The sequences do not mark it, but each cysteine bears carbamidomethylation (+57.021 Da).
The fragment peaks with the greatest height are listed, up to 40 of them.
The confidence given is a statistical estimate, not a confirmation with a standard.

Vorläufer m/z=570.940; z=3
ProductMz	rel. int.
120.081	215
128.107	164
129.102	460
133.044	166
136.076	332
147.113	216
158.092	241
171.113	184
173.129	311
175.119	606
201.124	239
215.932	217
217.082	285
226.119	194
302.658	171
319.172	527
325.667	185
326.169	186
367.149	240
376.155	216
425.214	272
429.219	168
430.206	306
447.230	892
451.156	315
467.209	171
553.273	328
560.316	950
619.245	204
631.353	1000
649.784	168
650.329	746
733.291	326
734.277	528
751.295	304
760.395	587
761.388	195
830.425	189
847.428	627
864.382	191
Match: QDHSPADLSEALQSGR (confidence 99%)
Formula: C69H111N23O28
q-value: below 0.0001
Order taken from the database: Q1-D7, S14-G15
Fragment annotation:
mz,ion
631.35,y6
560.32,y5
447.23,y4
847.43,y8
175.12,y1
760.40,y7
734.28,b7-NH3
319.17,y3
733.29,b7-H2O
451.16,b4-NH3
173.13,internal LS-CO
430.21,y4-NH3
751.30,b7
217.08,internal SE
158.09,y1-NH3
367.15,b7-H2O++
201.12,internal LS
376.16,b7++
619.25,b6-NH3
864.38,b8
467.21,b9-H2O++
429.22,y4-H2O

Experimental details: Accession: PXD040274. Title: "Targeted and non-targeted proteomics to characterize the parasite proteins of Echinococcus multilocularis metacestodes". The biological material was derived from Echinococcus multilocularis. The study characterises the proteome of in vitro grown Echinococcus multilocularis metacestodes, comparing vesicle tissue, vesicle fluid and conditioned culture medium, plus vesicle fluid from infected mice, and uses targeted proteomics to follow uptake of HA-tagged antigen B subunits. Sample conditions: material: metacestode vesicle tissue; method: nanoLC C18, Q Exactive, data-dependent label-free. For digestion, trypsin was used. Fragmentation technique: HCD.